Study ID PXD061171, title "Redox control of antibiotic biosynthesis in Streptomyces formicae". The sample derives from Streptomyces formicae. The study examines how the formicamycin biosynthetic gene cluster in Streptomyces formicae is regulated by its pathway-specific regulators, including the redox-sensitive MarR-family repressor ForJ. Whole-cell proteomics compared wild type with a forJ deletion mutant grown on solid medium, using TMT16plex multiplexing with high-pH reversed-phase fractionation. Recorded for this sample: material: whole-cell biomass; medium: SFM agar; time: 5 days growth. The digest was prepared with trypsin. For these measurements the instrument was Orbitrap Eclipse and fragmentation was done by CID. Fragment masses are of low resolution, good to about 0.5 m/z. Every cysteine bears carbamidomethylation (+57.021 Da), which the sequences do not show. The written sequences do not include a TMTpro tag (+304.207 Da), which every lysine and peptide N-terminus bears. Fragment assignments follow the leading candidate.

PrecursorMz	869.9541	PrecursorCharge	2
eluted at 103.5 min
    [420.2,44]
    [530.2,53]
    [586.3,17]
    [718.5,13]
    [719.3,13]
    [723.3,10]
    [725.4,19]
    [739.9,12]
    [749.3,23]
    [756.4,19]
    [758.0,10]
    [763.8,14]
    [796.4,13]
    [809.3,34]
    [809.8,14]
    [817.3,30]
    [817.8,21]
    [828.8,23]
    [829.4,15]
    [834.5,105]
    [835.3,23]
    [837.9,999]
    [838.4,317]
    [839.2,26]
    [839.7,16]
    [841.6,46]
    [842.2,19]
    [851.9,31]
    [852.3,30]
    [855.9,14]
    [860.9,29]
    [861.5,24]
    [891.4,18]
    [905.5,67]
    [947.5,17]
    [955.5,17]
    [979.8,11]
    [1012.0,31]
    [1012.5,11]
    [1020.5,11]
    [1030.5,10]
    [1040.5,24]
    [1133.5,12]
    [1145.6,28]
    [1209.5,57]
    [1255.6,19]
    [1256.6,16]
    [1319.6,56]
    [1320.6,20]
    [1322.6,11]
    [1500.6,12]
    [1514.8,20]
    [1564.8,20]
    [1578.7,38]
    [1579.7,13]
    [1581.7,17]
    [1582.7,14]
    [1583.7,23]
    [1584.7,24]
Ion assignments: 530.2 -> y4, 905.5 -> y7, 1319.6 -> y10, 420.2 -> b1, 834.5 -> b4, 947.5 -> b5, 1209.5 -> b7, 1322.6 -> b8, 1564.8 -> b10, 817.3 -> b4-NH3, 860.9 -> p-H2O(2+), 1320.6 -> y10 M+1
First choice: DWLDLM[Oxidation]DLLER
Confidence: 90%
Competing matches: none found
PTMs: oxidation on M6 | Calculated monoisotopic mass: 1737.8932 Da | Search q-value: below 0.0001 | Source protein: Alpha-N-acetylglucosaminidase (KY5_6565c, A0A291QJF1) | Position in protein: 595-605